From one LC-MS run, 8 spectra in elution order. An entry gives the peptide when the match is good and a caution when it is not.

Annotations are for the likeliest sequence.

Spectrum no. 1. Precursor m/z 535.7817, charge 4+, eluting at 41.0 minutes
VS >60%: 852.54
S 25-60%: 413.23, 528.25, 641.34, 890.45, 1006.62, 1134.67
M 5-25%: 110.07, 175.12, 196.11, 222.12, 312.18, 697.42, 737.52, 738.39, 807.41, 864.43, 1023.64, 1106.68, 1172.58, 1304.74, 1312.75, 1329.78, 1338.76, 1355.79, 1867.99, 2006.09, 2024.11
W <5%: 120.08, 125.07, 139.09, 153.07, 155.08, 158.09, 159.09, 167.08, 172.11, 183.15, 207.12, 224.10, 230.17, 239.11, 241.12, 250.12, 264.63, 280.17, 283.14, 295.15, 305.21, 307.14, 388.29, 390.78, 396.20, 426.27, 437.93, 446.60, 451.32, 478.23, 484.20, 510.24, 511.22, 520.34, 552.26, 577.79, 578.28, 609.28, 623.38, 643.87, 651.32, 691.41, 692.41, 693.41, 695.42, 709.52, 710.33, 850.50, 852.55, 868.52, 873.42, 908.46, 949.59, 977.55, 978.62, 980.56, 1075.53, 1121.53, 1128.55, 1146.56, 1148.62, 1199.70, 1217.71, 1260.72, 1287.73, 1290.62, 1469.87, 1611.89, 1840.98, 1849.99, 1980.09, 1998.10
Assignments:
y(1) +R 175.12
y(2) +H 312.18
y(3) +T 413.23
y(3) 2+ 207.12
y(4) +D 528.25
y(4) 2+ 264.63
y(5) +L 641.34
y(6) +P 738.39
b(1) +[+304.2071]-K[+304.2071] 737.52
b(2) +D 852.54
b(3) +P 949.59
b(4) +G 1006.62
b(5) +Q 1134.67
y(1)-NH3 158.09
y(2)-NH3 295.15
y(3)-NH3 396.20
y(4)-H2O 510.24
y(4)-NH3 511.22
y(7)-H3PO4 807.41
y(8)-H3PO4 908.46
b(6)-H2O 1217.71
b(7)-H3PO4 1304.74
a(1) 709.52
a(4) 978.62
a(5) 1106.68
int. PG 155.08
int. TH 239.11
int. PGQ 283.14
immonium H 110.07
whole tag 305.21
Sequence: [+304.2071]-K[+304.2071]DPGQTS[+79.9663]PLDTHR, almost certain, 98%
Modifications: a TMTpro tag on the N-terminus, a TMTpro tag on K1 and phosphorylation on S7
Chemical formula: C76[13C]14H149N22[15N]4O31P
Bond coverage: 11 of 12
From protein: Pleckstrin homology domain containing A6 (Plekha6, A0A8I6AI30)
Location: 856-868
Observed mass: 2139.098 Da

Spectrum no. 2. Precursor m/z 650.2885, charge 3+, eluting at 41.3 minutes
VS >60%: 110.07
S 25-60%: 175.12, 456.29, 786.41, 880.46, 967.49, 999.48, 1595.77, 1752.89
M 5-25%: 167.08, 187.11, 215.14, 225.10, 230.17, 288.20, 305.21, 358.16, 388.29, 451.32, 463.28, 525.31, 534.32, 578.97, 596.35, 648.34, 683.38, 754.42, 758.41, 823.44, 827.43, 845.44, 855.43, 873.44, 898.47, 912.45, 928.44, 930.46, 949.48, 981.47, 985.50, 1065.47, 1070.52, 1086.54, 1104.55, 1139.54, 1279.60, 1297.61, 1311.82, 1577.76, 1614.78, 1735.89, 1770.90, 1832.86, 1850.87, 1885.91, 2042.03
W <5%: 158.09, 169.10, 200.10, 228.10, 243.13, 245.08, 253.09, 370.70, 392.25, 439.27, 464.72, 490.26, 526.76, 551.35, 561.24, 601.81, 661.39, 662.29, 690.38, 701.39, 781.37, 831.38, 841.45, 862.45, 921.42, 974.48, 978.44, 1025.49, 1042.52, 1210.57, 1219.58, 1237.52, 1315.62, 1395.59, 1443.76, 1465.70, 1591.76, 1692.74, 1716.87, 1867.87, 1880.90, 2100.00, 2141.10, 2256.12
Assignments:
y(1) +R 175.12
y(2) +L 288.20
y(4) +PA 456.29
b(1) +[+304.2071]-S 392.25
b(2) +A 463.28
b(3) +A 534.32
b(5) +DH 786.41
b(6) +S 873.44
b(7) +G 930.46
y(1)-NH3 158.09
y(4)-NH3 439.27
y(5)-H3PO4 525.31
y(6)-H3PO4 596.35
y(7)-H3PO4 683.38
y(8)-H3PO4 754.42
y(9)-H3PO4 921.42
y(10)-H3PO4 978.44
y(11)-H3PO4 1065.47
b(6)-H2O 855.43
b(7)-H2O 912.45
b(8)-H3PO4 999.48
b(9)-H3PO4 1070.52
b(10)-H2O 1237.52
b(12)-H3PO4 1395.59
a(5) 758.41
a(6) 845.44
int. PA 169.10
int. HS 225.10
int. DH 253.09
immonium H 110.07
whole tag 305.21
Sequence: [+304.2071]-SAADHSGS[+79.9663]ASAS[+79.9663]PALR, highly likely, 90%; or [+304.2071]-SAADHS[+79.9663]GSASAS[+79.9663]PALR, less likely, 5%
The fragments leave the site open.
Modifications: a TMTpro tag on the N-terminus, phosphorylation on S8 and phosphorylation on S12
Chemical formula: C67[13C]7H124N22[15N]2O33P2
Bond coverage: 9 of 15
From protein: WD repeat-containing protein 7 (Wdr7, Q9ERH3)
Location: 958-973
Observed mass: 1947.844 Da

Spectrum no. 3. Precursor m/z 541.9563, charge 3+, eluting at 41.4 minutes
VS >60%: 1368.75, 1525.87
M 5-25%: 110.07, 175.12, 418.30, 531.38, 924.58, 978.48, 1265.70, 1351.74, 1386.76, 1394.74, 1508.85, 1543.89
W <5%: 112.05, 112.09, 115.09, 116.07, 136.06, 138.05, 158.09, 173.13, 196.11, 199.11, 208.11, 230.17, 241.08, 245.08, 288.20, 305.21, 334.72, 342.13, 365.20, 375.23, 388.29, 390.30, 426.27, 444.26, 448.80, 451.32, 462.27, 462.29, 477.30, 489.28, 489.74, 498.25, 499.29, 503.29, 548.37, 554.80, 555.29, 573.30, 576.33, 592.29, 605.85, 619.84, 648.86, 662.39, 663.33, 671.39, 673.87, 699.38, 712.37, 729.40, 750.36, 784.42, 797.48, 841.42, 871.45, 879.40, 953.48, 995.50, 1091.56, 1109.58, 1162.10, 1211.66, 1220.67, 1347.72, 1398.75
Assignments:
y(1) +R 175.12
y(2) +I 288.20
y(3) +S 375.23
b(1) +[+304.2071]-L 418.30
b(2) +I 531.38
b(3) 2+ +H 334.72
b(4) +E 797.48
b(5) 2+ +R 477.30
y(1)-NH3 158.09
y(4)-H3PO4 444.26
y(5)-H3PO4 573.30
y(6)-H3PO4 729.40
y(6)-H3PO4 2+ 365.20
y(8)-H3PO4 995.50
y(8)-H3PO4 2+ 498.25
y(9)-H3PO4 2+ 554.80
b(7)-H3PO4 2+ 576.33
b(8)-H3PO4 2+ 619.84
a(1) 390.30
immonium H 110.07
immonium R-NH3 112.09
whole tag 305.21
Sequence: [+304.2071]-LIHERES[+79.9663]SIR, almost certain, 98%
Modifications: a TMTpro tag on the N-terminus and phosphorylation on S7
Chemical formula: C60[13C]7H116N19[15N]2O23P
Bond coverage: 8 of 9
From protein: Syntaxin-7 (Stx7, O70257)
Location: 167-176
Observed mass: 1622.847 Da

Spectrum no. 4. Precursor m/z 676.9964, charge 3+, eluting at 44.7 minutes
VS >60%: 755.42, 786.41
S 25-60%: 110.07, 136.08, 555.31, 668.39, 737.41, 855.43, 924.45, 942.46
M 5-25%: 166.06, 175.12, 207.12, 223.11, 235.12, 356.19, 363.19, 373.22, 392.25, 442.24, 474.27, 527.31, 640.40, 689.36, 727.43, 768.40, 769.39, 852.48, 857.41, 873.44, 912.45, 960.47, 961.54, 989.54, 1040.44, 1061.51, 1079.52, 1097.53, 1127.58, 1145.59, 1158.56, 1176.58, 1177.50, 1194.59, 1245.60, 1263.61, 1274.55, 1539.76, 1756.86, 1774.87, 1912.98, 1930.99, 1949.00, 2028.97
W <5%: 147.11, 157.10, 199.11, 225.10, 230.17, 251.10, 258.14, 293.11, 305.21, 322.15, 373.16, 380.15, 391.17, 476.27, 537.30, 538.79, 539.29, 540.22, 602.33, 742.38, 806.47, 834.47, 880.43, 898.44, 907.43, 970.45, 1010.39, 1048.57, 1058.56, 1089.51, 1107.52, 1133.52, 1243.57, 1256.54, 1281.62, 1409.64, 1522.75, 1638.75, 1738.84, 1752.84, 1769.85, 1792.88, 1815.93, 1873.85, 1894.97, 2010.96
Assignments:
y(1) +R 175.12
y(3) +PT 373.22
y(4) +T 474.27
y(5) +Q 602.33
y(6) +S 689.36
y(7) +P 786.41
y(9) +SS[+79.9663] 1040.44
y(10) +H 1177.50
y(11) +P 1274.55
b(1) +[+304.2071]-S 392.25
b(2) +Y 555.31
b(3) +I 668.39
b(4) +S 755.42
b(5) +P 852.48
b(6) +H 989.54
b(7) 2+ +S 538.79
b(8) +S[+79.9663] 1243.57
y(3)-NH3 356.19
y(7)-H2O 768.40
y(7)-NH3 769.39
y(8)-H3PO4 855.43
y(9)-H3PO4 942.46
y(10)-H3PO4 1079.52
y(11)-H3PO4 1176.58
y(11)-H2O 1256.54
y(12)-H3PO4 1263.61
y(14)-H3PO4 1539.76
b(2)-H2O 537.30
b(4)-H2O 737.41
b(5)-H2O 834.47
b(7)-H2O 1058.56
b(8)-H3PO4 1145.59
b(10)-H2O 1409.64
b(12)-H2O 1638.75
a(2) 527.31
a(3) 640.40
a(4) 727.43
a(6) 961.54
precursor 2028.97
int. TP 199.11
int. PH-CO 207.12
int. HS 225.10
int. PH 235.12
int. SPH 322.15
immonium H 110.07
immonium Y 136.08
whole tag 305.21
b(7) 2+ isotope 539.29
Sequence: [+304.2071]-SYISPHSS[+79.9663]PSQTPTR, highly likely, 90%; or [+304.2071]-SYISPHS[+79.9663]SPSQTPTR, less likely, 10%
The fragments leave the site open.
Modifications: a TMTpro tag on the N-terminus and phosphorylation on S8
Chemical formula: C78[13C]7H135N22[15N]2O31P
Bond coverage: 13 of 14
Observed mass: 2027.967 Da

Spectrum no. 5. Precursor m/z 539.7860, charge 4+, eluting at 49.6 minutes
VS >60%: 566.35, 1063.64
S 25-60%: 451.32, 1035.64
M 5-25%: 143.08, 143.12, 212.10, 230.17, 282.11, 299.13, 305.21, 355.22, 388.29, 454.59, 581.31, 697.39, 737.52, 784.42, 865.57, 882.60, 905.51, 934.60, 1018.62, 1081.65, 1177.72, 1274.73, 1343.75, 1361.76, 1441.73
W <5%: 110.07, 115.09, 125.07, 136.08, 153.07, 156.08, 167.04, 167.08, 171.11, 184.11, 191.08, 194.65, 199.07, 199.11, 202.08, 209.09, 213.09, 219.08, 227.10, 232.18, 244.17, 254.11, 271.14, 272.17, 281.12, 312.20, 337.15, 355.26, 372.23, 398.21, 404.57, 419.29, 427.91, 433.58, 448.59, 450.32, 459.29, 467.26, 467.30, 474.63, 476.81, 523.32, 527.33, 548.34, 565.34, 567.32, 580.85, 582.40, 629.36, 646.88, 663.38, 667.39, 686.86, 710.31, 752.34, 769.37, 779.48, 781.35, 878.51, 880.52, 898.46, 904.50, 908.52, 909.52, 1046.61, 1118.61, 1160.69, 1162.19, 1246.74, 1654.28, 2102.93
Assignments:
y(1) +K[+304.2071] 451.32
y(2) +D 566.35
y(3) +M 697.39
y(4) +S 784.42
y(5) +N 898.46
y(9) 2+ 710.31
b(1) +[+304.2071]-K[+304.2071] 737.52
b(2) +Q 865.57
b(4) 2+ +S[+79.9663]E 581.31
b(6) 2+ +PN 686.86
y(2)-H2O 548.34
b(3)-H3PO4 934.60
b(4)-H3PO4 1063.64
b(5)-H3PO4 1160.69
b(5)-H3PO4 2+ 580.85
b(6)-H3PO4 1274.73
b(7)-H3PO4 1361.76
b(7)-H2O 1441.73
int. PN-CO 184.11
int. SM-CO 191.08
int. EP-CO 199.11
int. NS 202.08
int. EP-H2O 209.09
int. PN 212.10
int. SM 219.08
int. EP 227.10
int. PNS-H2O 281.12
int. PNS 299.13
whole tag 305.21
Sequence: [+304.2071]-K[+304.2071]QS[+79.9663]EPNSMDK[+304.2071], almost certain, 99%
Modifications: a TMTpro tag on the N-terminus, a TMTpro tag on K1, phosphorylation on S3 and a TMTpro tag on K10
Chemical formula: C70[13C]21H154N17[15N]6O31PS
Bond coverage: 8 of 9
From protein: Sodium-driven chloride bicarbonate exchanger (Slc4a10, Q80ZA5)
Location: 245-254
Observed mass: 2155.115 Da

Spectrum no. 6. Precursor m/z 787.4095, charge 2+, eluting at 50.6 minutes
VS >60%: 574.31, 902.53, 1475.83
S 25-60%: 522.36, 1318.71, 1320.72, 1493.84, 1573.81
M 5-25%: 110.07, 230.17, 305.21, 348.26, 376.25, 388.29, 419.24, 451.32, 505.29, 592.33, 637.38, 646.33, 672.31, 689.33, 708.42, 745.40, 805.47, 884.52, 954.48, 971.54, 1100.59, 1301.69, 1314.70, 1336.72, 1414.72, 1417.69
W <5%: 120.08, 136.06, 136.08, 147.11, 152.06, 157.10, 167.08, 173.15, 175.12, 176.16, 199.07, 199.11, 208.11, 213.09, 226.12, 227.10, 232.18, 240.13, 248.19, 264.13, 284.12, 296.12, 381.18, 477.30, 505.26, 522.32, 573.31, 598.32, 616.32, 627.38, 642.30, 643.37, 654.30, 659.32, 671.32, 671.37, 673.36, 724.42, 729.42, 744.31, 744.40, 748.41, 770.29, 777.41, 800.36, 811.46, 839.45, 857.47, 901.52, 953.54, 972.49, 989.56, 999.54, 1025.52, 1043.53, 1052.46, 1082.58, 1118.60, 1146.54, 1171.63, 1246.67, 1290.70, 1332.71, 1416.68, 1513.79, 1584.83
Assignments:
y(1) +K[+304.2071] 451.32
y(2) +A 522.36
y(3) +D 637.38
y(4) +A 708.42
y(5) +P 805.47
y(6) +P 902.53
b(1) +[+304.2071]-A 376.25
b(2) +E 505.29
b(7) 1052.46
y(6)-H2O 884.52
y(7)-H3PO4 971.54
y(8)-H3PO4 1100.59
b(3)-H3PO4 574.31
b(4)-H3PO4 671.37
b(6)-H3PO4 839.45
b(7)-H3PO4 954.48
b(8)-H3PO4 1025.52
a(1) 348.26
a(2) 477.30
precursor 1573.81
int. PAD 284.12
int. PPAD 381.18
whole tag 305.21
Sequence: [+304.2071]-AES[+79.9663]PPADAK[+304.2071], almost certain, 99%
Modifications: a TMTpro tag on the N-terminus, phosphorylation on S3 and a TMTpro tag on K9
Chemical formula: C53[13C]14H111N12[15N]4O24P
Bond coverage: 8 of 8
Observed mass: 1572.804 Da

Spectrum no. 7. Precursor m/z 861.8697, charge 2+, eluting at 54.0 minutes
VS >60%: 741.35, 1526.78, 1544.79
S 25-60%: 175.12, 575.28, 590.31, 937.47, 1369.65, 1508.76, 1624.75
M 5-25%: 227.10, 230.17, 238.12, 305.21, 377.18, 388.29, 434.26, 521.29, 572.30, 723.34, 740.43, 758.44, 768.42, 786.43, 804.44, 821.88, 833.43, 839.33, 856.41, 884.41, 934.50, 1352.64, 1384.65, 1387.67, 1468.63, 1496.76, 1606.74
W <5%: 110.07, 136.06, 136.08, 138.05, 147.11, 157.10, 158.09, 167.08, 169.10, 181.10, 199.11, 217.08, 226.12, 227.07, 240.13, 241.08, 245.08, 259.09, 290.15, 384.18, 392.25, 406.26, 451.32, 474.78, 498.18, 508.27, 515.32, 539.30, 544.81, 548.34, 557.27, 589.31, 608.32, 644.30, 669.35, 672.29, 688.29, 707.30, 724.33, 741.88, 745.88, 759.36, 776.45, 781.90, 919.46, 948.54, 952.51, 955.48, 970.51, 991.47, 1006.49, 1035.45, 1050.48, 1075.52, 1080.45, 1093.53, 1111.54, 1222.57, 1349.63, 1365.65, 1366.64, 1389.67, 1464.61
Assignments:
y(1) +R 175.12
y(2) +D 290.15
y(3) +S 377.18
y(5) +PT 575.28
y(7) +PS[+79.9663] 839.33
y(9) +PV 1035.45
b(1) +[+304.2071]-E 434.26
b(2) +S 521.29
b(3) +S[+79.9663] 688.29
b(5) +PV 884.41
y(1)-NH3 158.09
y(5)-H2O 557.27
y(6)-H3PO4 644.30
y(7)-H3PO4 741.35
y(9)-H3PO4 937.47
b(3)-H3PO4 590.31
b(5)-H3PO4 786.43
b(7)-H3PO4 1050.48
a(1) 406.26
a(5) 856.41
whole tag 305.21
Sequence: [+304.2071]-ESS[+79.9663]PVPS[+79.9663]PTSDR, highly likely, 95%
Modifications: a TMTpro tag on the N-terminus, phosphorylation on S3 and phosphorylation on S7
Chemical formula: C59[13C]7H110N16[15N]2O31P2
Bond coverage: 8 of 11
From protein: Spectrin beta chain (Sptbn1, A6JQC5)
Location: 2162-2173
Observed mass: 1721.725 Da

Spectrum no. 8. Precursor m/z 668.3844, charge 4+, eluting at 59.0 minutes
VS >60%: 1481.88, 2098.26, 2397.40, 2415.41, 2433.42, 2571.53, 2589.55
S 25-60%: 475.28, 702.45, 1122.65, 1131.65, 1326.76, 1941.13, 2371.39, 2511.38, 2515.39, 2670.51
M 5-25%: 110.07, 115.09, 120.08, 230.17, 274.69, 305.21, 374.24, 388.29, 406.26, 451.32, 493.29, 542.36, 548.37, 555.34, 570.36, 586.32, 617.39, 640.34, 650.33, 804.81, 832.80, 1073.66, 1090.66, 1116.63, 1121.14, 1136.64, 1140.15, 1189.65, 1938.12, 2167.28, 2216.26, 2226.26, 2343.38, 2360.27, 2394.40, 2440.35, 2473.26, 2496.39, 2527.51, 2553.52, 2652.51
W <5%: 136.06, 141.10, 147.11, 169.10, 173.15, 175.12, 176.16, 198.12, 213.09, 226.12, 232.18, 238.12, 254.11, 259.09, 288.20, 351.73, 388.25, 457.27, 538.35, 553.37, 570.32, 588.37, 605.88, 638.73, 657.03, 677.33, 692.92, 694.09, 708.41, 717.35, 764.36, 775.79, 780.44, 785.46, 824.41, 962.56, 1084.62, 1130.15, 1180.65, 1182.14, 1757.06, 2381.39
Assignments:
y(1) +K[+304.2071] 451.32
y(2) +P 548.37
y(2) 2+ 274.69
y(4) +PG 702.45
y(4) 2+ 351.73
y(8) 2+ 570.36
y(9) 2+ +A 605.88
y(11) 2+ +SS 692.92
y(12) +P 1481.88
y(13) 3+ +K[+304.2071] 638.73
b(1) +[+304.2071]-T 406.26
b(2) +S 493.29
b(5) +PS[+79.9663]K[+304.2071] 1189.65
b(13) 3+ 657.03
y(3)-NH3 588.37
y(16)-H3PO4 2167.28
b(2)-H2O 475.28
b(5)-H2O 2+ 586.32
precursor 2670.51
whole tag 305.21
Sequence: [+304.2071]-TSPS[+79.9663]K[+304.2071]PSSAPALRPGPK[+304.2071], about even, 55%; or [+304.2071]-TS[+79.9663]PSK[+304.2071]PSSAPALRPGPK[+304.2071], about even, 40%
The fragments leave the site open.
From protein: Microtubule-associated protein 4 (Map4, Q5M7W5)
Location: 760-776
Observed mass: 2669.508 Da

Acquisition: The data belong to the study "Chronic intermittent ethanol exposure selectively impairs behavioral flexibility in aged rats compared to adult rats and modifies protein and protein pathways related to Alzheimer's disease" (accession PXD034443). Sampled organism(s): Rattus norvegicus. Experimental condition: material: hippocampus; time: young adult (8 weeks old at start); extract: phosphopeptide enrichment; tmt mix: ethanol gavage and water gavage rats; fraction: 3. The protein sample was treated with trypsin for digestion. Instrument | Q Exactive HF.